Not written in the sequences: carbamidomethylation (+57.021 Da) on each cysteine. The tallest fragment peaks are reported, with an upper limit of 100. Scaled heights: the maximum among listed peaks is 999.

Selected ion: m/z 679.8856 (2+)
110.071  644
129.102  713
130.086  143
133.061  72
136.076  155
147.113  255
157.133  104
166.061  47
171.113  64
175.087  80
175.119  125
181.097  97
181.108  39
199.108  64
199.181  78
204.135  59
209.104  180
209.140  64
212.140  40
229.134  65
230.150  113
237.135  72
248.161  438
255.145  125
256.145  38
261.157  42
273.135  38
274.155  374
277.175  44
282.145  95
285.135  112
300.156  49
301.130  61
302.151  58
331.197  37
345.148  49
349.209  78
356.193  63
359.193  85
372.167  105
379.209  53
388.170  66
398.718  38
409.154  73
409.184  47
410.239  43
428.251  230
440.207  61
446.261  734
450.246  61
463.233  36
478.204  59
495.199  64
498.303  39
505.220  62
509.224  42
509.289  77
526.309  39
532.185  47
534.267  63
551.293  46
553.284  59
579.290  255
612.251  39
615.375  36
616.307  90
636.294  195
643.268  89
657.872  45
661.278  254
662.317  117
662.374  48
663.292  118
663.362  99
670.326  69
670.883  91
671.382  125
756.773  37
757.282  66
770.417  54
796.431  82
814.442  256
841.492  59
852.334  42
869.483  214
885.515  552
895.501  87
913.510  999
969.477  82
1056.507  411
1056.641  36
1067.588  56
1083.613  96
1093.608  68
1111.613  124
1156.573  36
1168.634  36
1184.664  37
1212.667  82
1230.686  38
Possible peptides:
- IIDRNTTVPTTK: 99%
Modifications: none | Formula: C58H103N17O20 | Calculated mass: 1357.7565 Da | Precursor error: +0.1 ppm | Stretches of unproven order: I1-D3, N5-T7
Annotation:
y1-H2O: 129.102
y1-NH3: 130.086
y1: 147.113
a2: 199.181
y2-H2O: 230.150
y2: 248.161
internal PTT-H2O: 282.145
internal PTT: 300.156
y3-H2O: 331.197
y3: 349.209
b7-H2O^2: 398.718
y4-H2O: 428.251
y4: 446.261
b4: 498.303
y9^2: 509.289
prec-H2O^2: 670.883
prec-H2O^2 M+1: 671.382
b7-H2O: 796.431
b7: 814.442
a8: 885.515
b8-H2O: 895.501
b8: 913.510
a10: 1083.613
b10-H2O: 1093.608
b10: 1111.613
a11: 1184.664
b11: 1212.667

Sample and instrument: The proteins were cleaved with trypsin. Peptides were fragmented with HCD and the spectra were recorded on Orbitrap Exploris 480.